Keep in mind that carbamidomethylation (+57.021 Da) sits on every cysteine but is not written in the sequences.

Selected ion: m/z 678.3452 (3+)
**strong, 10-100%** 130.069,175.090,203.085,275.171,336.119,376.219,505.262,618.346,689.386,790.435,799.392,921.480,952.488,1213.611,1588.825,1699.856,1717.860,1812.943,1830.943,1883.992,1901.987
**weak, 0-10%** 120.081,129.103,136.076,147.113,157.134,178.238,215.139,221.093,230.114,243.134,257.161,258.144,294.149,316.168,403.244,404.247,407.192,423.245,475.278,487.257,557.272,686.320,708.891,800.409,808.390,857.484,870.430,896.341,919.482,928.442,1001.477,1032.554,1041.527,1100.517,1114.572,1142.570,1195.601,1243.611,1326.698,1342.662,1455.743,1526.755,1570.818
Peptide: MALEGDRLDLETALETQK
Match probability: 99%
Other possibilities: -
Monoisotopic mass: 2032.0147 Da | Mass error: -0.4 ppm | Share of listed intensity explained: 71% | Cleavages seen: 14 of 17 | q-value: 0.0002 | Precursor neutral mass: 2032.014 Da | Stretches of unproven order: G5-D6, R7-D9
Peak identities: y16 = 1830.943, y15 = 1717.860, y17 = 1901.987, y14 = 1588.825, a2 = 175.090, b2 = 203.085, y3 = 376.219, y16-H2O = 1812.943, y7 = 790.435, y15-H2O = 1699.856, y4 = 505.262, y5 = 618.346, y17-H2O = 1883.992, y2 = 275.171, y6 = 689.386, b9 = 1001.477, y1 = 147.113, y14-H2O = 1570.818, b11 = 1243.611, b3 = 316.168, y8 = 919.482, y1-H2O = 129.103, internal LE = 243.134, y2-NH3 = 258.144, y9 = 1032.554, y4-H2O = 487.257, internal LE-CO = 215.139, b10 = 1114.572, y2-H2O = 257.161, y12(2+) = 708.891, internal TQ = 230.114

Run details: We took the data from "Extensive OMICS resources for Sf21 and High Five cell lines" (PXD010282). Organisms in this study: Spodoptera frugiperda and Trichoplusia ni. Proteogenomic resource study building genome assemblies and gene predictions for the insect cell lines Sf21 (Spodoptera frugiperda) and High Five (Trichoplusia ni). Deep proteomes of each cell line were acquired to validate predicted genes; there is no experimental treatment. For digestion, trypsin was used. These are deconvoluted peaks, so an ion of higher charge, the precursor included, can appear at its 1+ m/z.